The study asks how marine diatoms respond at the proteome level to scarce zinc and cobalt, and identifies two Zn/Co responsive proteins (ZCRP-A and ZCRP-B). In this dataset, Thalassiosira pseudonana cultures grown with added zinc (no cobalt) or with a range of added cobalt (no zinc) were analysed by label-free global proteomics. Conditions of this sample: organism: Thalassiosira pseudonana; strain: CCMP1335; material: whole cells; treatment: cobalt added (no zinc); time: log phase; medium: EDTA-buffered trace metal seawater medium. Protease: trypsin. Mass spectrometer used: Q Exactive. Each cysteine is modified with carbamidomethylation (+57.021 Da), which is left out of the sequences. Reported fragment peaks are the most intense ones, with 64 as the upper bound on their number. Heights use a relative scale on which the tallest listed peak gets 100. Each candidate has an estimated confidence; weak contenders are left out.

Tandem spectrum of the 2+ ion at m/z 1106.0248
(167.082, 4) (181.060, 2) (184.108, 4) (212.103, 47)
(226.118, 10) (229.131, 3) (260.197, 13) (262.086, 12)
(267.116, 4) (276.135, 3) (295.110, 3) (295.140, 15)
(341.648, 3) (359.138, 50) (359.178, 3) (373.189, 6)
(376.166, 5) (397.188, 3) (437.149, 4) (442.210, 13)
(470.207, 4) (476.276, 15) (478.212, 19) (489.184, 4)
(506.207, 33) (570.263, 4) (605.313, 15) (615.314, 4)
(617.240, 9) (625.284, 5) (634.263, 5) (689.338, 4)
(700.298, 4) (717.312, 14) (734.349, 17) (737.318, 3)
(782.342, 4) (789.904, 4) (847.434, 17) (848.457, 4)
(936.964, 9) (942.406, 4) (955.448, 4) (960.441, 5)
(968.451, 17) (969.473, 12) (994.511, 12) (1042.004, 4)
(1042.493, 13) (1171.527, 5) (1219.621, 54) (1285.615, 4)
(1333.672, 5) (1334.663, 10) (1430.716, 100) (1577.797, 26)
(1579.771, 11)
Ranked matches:
1. GAFPNM[Oxidation]FPNPQFLEESEIK | 0.99
PTMs: oxidation on M6
Chemical formula: C101H147N23O31S
Error: -0.2 ppm
Explained intensity: 71%
Bonds covered: 13 of 18
Source protein: Fucoxanthin chlorophyll a/c light-harvesting protein (Lhcr10, B8C2Y4)
Location: 68-86
Neutral mass: 2210.035 Da
Order not fixed by the main ion series: G1-A2, N5-M6, P10-Q11, S16-E17, I18-K19
Marked peaks:
260.197	y2
476.276	y4
605.313	y5
734.349	y6
847.434	y7
994.511	y8
1219.621	y10
1333.672	y11
1430.716	y12
1577.797	y13
968.451	y16^2
1042.004	y17^2
276.135	b3
373.189	b4
634.263	b6
470.207	b5-NH3
617.240	b6-NH3
184.108	int(PN-CO)
212.103	int(PN)
226.118	int(PQ)
262.086	int(NM[Oxidation])
267.116	int(M[Oxidation]F-CO)
295.110	int(M[Oxidation]F)
359.138	int(PNM[Oxidation])
506.207	int(FPNM[Oxidation])
615.314	int(PQFLE)